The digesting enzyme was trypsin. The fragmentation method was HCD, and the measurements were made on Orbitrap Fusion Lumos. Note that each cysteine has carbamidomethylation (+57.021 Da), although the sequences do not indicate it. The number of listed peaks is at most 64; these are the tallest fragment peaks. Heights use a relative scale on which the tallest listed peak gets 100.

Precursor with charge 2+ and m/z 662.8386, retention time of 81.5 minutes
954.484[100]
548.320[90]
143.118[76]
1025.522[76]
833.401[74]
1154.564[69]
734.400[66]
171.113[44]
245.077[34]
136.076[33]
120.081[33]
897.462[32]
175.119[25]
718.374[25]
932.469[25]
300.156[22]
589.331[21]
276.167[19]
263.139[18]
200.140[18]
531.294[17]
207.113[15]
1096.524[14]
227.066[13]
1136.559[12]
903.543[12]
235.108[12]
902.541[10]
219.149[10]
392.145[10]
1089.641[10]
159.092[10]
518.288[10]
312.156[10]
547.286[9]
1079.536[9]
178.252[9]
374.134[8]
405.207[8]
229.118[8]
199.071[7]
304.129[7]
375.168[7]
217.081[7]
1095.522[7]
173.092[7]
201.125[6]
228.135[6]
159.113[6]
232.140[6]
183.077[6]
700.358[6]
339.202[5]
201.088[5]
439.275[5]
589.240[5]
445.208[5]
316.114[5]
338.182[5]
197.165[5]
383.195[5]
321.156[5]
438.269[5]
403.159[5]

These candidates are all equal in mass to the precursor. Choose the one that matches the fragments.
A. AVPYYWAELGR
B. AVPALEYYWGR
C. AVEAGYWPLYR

The answer is C. Series b and y, matched ions: 4 for A, 5 for B and 10 for C.

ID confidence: 0.99
Peak labels: 136.076 = imm(Y) | 143.118 = a2 | 159.092 = imm(W) | 171.113 = b2 | 173.092 = int. EA-CO | 175.119 = y1 | 183.077 = int. EA-H2O | 201.088 = int. EA | 201.125 = int. VE-CO | 229.118 = int. VE | 300.156 = b3 | 321.156 = y2-NH3 | 338.182 = y2 | 531.294 = y4-NH3 | 548.320 = y4 | 734.400 = y5 | 897.462 = y6 | 954.484 = y7 | 1025.522 = y8 | 1136.559 = y9-H2O | 1154.564 = y9
Likely also present: EDFVDEALETR (2+), giving 245.077 = b2 | 276.167 = y2 | 392.145 = b3 | 405.207 = y3 | 589.331 = y5 | 718.374 = y6 | 833.401 = y7 | 932.469 = y8 | 1079.536 = y9